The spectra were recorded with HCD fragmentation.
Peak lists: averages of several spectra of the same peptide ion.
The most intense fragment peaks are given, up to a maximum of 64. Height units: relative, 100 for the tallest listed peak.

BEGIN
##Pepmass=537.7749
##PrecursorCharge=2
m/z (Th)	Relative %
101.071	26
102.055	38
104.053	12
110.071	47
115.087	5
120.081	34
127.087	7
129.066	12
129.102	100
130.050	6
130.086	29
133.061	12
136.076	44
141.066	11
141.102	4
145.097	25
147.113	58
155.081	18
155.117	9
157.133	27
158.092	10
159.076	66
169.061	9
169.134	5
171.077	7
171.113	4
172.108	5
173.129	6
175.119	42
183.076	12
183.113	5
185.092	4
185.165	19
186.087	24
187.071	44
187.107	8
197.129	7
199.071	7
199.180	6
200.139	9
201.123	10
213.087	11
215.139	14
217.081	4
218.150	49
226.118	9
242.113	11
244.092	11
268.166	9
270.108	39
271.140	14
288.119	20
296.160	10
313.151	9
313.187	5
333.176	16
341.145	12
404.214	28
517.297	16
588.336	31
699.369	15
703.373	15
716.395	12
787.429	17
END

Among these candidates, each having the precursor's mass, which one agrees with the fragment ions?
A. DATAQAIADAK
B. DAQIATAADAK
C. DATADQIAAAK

The answer is A.

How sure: 0.99
Peaks accounted for:
101.071,imm Q
129.102,y1-18
130.086,y1-17
147.113,y1
159.076,a2
169.061,b2-18
187.071,b2
200.139,y2-18
201.123,y2-17
218.150,y2
270.108,b3-18
271.140,AQA internal
288.119,b3
313.187,QAI internal
333.176,y3
341.145,b4-18
404.214,y4
517.297,y5
588.336,y6
699.369,y7-17
716.395,y7
787.429,y8